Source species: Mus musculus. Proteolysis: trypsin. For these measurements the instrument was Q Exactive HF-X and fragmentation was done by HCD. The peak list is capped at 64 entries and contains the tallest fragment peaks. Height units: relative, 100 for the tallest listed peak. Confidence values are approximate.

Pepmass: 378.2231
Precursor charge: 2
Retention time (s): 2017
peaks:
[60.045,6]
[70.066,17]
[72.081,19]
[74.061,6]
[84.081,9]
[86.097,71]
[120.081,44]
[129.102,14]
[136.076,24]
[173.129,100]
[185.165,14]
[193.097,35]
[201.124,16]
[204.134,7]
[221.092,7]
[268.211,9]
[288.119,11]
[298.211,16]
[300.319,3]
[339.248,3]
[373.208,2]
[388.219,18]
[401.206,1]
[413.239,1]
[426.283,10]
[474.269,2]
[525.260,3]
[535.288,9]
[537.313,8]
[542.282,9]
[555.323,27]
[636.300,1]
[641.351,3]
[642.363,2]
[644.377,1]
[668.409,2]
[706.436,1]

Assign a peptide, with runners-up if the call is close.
{"SLESALK[+8.0142]": 0.99}

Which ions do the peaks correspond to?
268.211 (y2 +LK[+8.0142]) | 339.248 (y3 +A) | 426.283 (y4 +S) | 555.323 (y5 +E) | 668.409 (y6 +L) | 201.124 (b2 +SL) | 537.313 (y5-H2O) | 60.045 (a1) | 173.129 (a2) | 288.119 (internal ESA) | 401.206 (internal LESA) | 86.097 (immonium L/I)

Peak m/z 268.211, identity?
mz=268.211; ion=y2; description=the last 2 residues (LK), charge 1+

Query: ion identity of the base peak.
Ion a2 is the peak at m/z 173.129: the first 2 residues (SL), charge 1+, minus CO.